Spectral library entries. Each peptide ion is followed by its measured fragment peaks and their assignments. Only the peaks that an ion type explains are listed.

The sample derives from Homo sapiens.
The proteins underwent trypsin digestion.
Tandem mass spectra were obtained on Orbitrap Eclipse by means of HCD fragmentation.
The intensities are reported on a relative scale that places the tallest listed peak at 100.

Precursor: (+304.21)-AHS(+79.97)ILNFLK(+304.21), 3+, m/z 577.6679
BEGIN PEAKS
- (110.071, 14) = imm. H
- (120.080, 13) = imm. F
- (257.158, 18) = b2(2+)
- (291.669, 100) = b3-H3PO4(2+)
- (305.214, 17) = cleaved tag
- (340.657, 38) = b3(2+)
- (348.211, 56) = b4-H3PO4(2+)
- (376.251, 28) = b1
- (397.200, 8) = b4(2+)
- (404.752, 13) = b5-H3PO4(2+)
- (451.319, 61) = y1
- (461.774, 26) = b6-H3PO4(2+)
- (510.763, 6) = b6(2+)
- (513.310, 13) = b2
- (535.309, 6) = b7-H3PO4(2+)
- (564.403, 30) = y2
- (582.331, 27) = b3-H3PO4
- (695.416, 7) = b4-H3PO4
- (711.471, 19) = y3
- (808.493, 6) = b5-H3PO4
- (825.515, 11) = y4
END PEAKS
Confidence: near certain, 99%

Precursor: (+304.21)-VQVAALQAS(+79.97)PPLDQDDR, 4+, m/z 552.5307
BEGIN PEAKS
- (175.118, 19) = y1
- (242.149, 12) = int(LQ)
- (290.145, 37) = y2
- (305.213, 24) = cleaved tag
- (376.287, 14) = a1
- (404.282, 66) = b1
- (429.700, 7) = y7(2+)
- (478.226, 13) = y8(2+)
- (512.737, 7) = y9-H3PO4(2+)
- (532.340, 100) = b2
- (533.230, 24) = y4
- (548.255, 6) = y10-H3PO4(2+)
- (603.414, 6) = a3
- (631.408, 34) = b3
- (648.256, 24) = y5
- (702.444, 14) = b4
- (761.339, 12) = y6
- (773.482, 17) = b5
- (858.392, 49) = y7
- (955.444, 22) = y8
- (1024.464, 6) = y9-H3PO4
- (1095.502, 41) = y10-H3PO4
END PEAKS
Confidence: near certain, 99%

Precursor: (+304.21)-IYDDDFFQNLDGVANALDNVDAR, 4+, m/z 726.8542
BEGIN PEAKS
- (120.080, 100) = imm. F
- (136.075, 8) = imm. Y
- (158.092, 7) = y1-NH3
- (175.118, 13) = y1
- (186.087, 9) = int(AN)
- (200.139, 7) = int(NL-CO)
- (228.133, 6) = int(NL)
- (229.118, 4) = int(LD)
- (229.129, 5) = y2-NH3
- (230.076, 5) = int(DN)
- (231.060, 5) = int(DD)
- (243.108, 6) = int(QN)
- (246.155, 70) = y2
- (257.124, 6) = int(ANA)
- (272.123, 5) = int(DGV)
- (276.133, 13) = int(FQ)
- (286.139, 4) = int(LDG)
- (305.214, 8) = cleaved tag
- (343.160, 5) = int(NLD)
- (361.182, 12) = y3
- (390.176, 4) = int(FQN)
- (390.303, 10) = a1
- (418.298, 39) = b1
- (460.250, 5) = y4
- (574.293, 31) = y5
- (581.361, 14) = b2
- (672.294, 4) = y6-NH3
- (689.319, 43) = y6
- (696.387, 16) = b3
- (802.403, 25) = y7
- (811.414, 11) = b4
- (873.439, 12) = y8
- (926.440, 74) = b5
- (970.456, 4) = y9-NH3
- (987.482, 10) = y9
- (988.484, 11) = y9 M+1
- (1041.492, 4) = y10-NH3
- (1045.513, 6) = a6
- (1046.516, 7) = a6 M+1
- (1058.518, 13) = y10
- (1059.521, 13) = y10 M+1
- (1073.507, 36) = b6
- (1220.576, 10) = b7
- (1221.578, 12) = b7 M+1
- (1330.635, 5) = b8-H2O
END PEAKS
Confidence: near certain, 99%

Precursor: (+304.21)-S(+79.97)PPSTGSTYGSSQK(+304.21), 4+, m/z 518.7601
BEGIN PEAKS
- (136.075, 47) = imm. Y
- (226.163, 5) = y1(2+)
- (281.679, 10) = y2-NH3(2+)
- (305.214, 17) = cleaved tag
- (325.195, 6) = y3-NH3(2+)
- (451.319, 100) = y1
- (471.288, 20) = b2-H3PO4
- (472.212, 7) = b1
- (562.351, 33) = y2-NH3
- (579.377, 22) = y2
- (655.372, 9) = b4-H3PO4
- (666.409, 12) = y3
- (753.440, 6) = y4
- (792.451, 4) = y5-H2O
- (810.462, 12) = y5
- (813.440, 5) = b6-H3PO4
END PEAKS
Confidence: near certain, 99%